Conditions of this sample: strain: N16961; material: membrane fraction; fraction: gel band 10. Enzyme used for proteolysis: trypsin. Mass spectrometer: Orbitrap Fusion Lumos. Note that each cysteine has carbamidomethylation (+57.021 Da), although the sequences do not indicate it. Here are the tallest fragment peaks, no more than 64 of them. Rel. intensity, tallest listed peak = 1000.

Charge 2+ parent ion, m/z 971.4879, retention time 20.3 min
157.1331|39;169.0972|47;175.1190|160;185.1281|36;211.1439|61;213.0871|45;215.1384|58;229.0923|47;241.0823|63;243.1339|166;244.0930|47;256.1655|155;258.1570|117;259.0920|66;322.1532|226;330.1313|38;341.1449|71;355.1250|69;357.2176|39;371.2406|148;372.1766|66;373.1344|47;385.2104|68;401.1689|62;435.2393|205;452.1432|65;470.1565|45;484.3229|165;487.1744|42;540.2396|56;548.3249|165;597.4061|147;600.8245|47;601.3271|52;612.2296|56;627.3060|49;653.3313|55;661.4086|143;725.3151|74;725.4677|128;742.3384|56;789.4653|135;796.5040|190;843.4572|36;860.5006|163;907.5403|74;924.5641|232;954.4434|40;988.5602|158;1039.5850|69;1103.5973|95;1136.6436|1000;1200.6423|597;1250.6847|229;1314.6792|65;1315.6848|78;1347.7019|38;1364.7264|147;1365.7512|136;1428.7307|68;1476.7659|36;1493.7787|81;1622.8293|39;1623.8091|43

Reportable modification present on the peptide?
Yes. Reportable: oxidation on M16.

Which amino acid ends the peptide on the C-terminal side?
Arginine (R)

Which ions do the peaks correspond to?
175.12,y_1
322.15,y_2
435.24,y_3
548.32,y_4
661.41,y_5
789.47,y_6
860.50,y_7
988.56,y_8
1103.60,y_9
1200.64,y_10
600.82,y_10^2
1314.68,y_11
1428.73,y_12
256.17,b_3
385.21,b_4
742.34,b_7
258.16,y_2-CH4SO
371.24,y_3-CH4SO
484.32,y_4-CH4SO
597.41,y_5-CH4SO
725.47,y_6-CH4SO
796.50,y_7-CH4SO
924.56,y_8-CH4SO
1039.59,y_9-CH4SO
1136.64,y_10-CH4SO
1250.68,y_11-CH4SO
1364.73,y_12-CH4SO
1493.78,y_13-CH4SO
725.32,b_7-NH3
341.14,internal PDQ
355.13,internal EEN-H2O
372.18,internal IEE
373.13,internal EEN
540.24,internal PDQAQ
601.33,y_10^2 isotope
1315.68,y_11 isotope

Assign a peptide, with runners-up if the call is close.
- AAIEENNPDQAQLLIM(+15.99)R, 99%

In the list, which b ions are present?
b3, b4 and b7.